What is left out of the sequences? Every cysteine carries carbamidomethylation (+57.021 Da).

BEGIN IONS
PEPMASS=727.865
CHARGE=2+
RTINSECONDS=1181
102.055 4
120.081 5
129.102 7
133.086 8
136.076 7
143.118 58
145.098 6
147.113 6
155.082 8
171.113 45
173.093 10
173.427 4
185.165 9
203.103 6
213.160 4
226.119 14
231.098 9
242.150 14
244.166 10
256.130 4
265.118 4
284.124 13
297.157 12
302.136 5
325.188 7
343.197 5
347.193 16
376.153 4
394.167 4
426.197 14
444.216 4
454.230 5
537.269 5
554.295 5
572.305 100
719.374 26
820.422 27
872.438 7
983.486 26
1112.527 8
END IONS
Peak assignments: y1 +K (147.11), y3 +AE (347.19), y5 +PQ (572.31), y6 +F (719.37), y7 +T (820.42), y8 +Y (983.49), y9 +E (1112.53), b2 +AV (171.11), b3 +A (242.15), b4 +T (343.20), y1-H2O (129.10), y5-H2O (554.30), b4-H2O (325.19), b5-H2O (454.23), a2 (143.12), AT-CO internal (145.10), AT-H2O internal (155.08), AT internal (173.09), TE-CO internal (203.10), PQ internal (226.12), TE internal (231.10), YT internal (265.12), ATE-H2O internal (284.12), PQA internal (297.16), ATE internal (302.14), PQAE internal (426.20), E immonium (102.06), F immonium (120.08), Y immonium (136.08)
Call: AVATEYTFPQAEK
Match probability: 0.99
Runners-up: n/a
PTMs: none
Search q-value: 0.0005
Termini: one end was not made by the enzyme

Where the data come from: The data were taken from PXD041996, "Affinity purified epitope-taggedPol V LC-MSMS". Sampled organism(s): Arabidopsis thaliana. Experimental condition: strain: T87 cell line; material: cultured cells; genotype: stably expressing 3xFLAG-10xHis-NRPE1 and GFP; extract: anti-FLAG affinity purified Pol V complex; medium: JPL3 medium. Cleavage enzyme: trypsin. Fragmentation: HCD; instrument: Q Exactive.